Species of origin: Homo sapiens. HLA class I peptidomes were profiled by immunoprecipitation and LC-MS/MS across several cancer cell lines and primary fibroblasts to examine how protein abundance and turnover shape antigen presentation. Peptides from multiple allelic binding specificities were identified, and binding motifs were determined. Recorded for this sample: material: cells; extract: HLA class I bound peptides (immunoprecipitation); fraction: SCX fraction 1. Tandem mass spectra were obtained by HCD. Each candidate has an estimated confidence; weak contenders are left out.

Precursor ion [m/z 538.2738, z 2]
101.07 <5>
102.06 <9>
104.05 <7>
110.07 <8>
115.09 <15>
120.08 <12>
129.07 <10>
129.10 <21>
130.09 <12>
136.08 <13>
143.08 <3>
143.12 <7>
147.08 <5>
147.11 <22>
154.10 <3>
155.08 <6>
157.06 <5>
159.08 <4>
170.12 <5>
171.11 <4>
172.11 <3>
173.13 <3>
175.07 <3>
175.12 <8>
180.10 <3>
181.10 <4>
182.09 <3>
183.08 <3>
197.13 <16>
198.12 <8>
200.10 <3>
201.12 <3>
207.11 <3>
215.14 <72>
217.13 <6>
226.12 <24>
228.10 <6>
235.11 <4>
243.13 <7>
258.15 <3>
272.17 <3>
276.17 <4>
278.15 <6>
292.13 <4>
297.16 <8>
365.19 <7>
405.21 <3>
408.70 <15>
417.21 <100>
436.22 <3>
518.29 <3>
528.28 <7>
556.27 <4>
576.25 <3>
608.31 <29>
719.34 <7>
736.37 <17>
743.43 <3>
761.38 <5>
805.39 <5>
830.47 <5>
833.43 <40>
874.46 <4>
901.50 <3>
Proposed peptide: Q[+0.9840]IPQATASMK
Estimated confidence: confident, 99%
Theoretical neutral mass: 1074.5379 Da; Bonds covered: 7 of 9; Source protein: D-3-phosphoglycerate dehydrogenase (PHGDH, O43175); Protein positions: 120-129; Taxon: Homo sapiens
What each peak is:
101.07 <5> [imm(Q)]
102.06 <9> [a1]
104.05 <7> [imm(M)]
110.07 <8> [none]
115.09 <15> [none]
120.08 <12> [none]
129.07 <10> [none]
129.10 <21> [y1-H2O]
130.09 <12> [y1-NH3]
136.08 <13> [none]
143.08 <3> [none]
143.12 <7> [none]
147.08 <5> [none]
147.11 <22> [y1]
154.10 <3> [none]
155.08 <6> [none]
157.06 <5> [none]
159.08 <4> [AS internal]
170.12 <5> [none]
171.11 <4> [none]
172.11 <3> [QA-CO internal]
173.13 <3> [none]
175.07 <3> [none]
175.12 <8> [none]
180.10 <3> [none]
181.10 <4> [none]
182.09 <3> [none]
183.08 <3> [none]
197.13 <16> [none]
198.12 <8> [PQ-CO internal]
200.10 <3> [QA internal]
201.12 <3> [none]
207.11 <3> [none]
215.14 <72> [a2]
217.13 <6> [none]
226.12 <24> [PQ internal]
228.10 <6> [none]
235.11 <4> [none]
243.13 <7> [b2]
258.15 <3> [none]
272.17 <3> [none]
276.17 <4> [none]
278.15 <6> [y2]
292.13 <4> [none]
297.16 <8> [PQA internal]
365.19 <7> [y3]
405.21 <3> [none]
408.70 <15> [y8-NH3 2+]
417.21 <100> [y8 2+]
436.22 <3> [y4]
518.29 <3> [none]
528.28 <7> [none]
556.27 <4> [PQATAS internal]
576.25 <3> [none]
608.31 <29> [y6]
719.34 <7> [y7-NH3]
736.37 <17> [y7]
743.43 <3> [none]
761.38 <5> [none]
805.39 <5> [none]
830.47 <5> [none]
833.43 <40> [y8]
874.46 <4> [none]
901.50 <3> [none]